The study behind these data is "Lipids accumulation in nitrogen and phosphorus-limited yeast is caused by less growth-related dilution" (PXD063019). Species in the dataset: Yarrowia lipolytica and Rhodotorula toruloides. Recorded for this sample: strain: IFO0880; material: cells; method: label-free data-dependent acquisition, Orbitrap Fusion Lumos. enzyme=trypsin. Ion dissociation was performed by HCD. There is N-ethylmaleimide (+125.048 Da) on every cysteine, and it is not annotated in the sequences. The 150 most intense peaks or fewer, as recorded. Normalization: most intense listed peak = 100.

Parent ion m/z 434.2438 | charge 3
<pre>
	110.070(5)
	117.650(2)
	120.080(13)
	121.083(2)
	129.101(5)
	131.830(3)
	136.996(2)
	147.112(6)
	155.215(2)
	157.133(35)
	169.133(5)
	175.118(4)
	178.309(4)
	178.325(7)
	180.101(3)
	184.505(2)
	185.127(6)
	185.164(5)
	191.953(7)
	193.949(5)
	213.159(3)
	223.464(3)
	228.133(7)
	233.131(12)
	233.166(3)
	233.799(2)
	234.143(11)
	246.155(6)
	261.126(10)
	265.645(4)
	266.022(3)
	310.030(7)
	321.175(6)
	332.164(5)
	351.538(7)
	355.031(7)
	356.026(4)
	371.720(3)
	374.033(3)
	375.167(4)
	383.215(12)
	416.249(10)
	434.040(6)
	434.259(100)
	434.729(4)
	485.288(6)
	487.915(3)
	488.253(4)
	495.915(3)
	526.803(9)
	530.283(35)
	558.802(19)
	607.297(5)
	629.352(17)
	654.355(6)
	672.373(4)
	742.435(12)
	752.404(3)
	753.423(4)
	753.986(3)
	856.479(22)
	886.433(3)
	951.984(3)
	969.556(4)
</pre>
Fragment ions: y(1) +R 175.118, y(2) +A 246.155, y(3) +H 383.215, y(4) +F 530.283, y(4)++ 265.645, y(5) +V 629.352, y(6) +L 742.435, y(6)++ 371.720, y(7) +N 856.479, y(8) +L 969.556, y(8)++ 485.288, y(9)++ +M[Oxidation] 558.802, b(2) +AI 185.127, b(3) +M[Oxidation] 332.164, b(6) +LNL 672.373, y(9)-CH4SO++ 526.803, b(6)-H2O 654.355, b(7)-H2O 753.423, a(2) 157.133, int(LV-CO) 185.164, int(LV) 213.159, int(LN) 228.133, int(IM[Oxidation]-CO) 233.131, int(IM[Oxidation]) 261.126, int(M[Oxidation]LN) 375.167, int(IM[Oxidation]LN) 488.253, H immonium 110.070, F immonium 120.080, F immonium 13C 121.083
Call: AIM[Oxidation]LNLVFHAR
Match probability: 0.99
Chemical formula: C59H97N17O14S
Precursor error: -2.0 ppm
Share of listed intensity explained: 52%
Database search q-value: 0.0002
Precursor neutral mass: 1299.710 Da
Order not fixed by the main ion series: A1-I2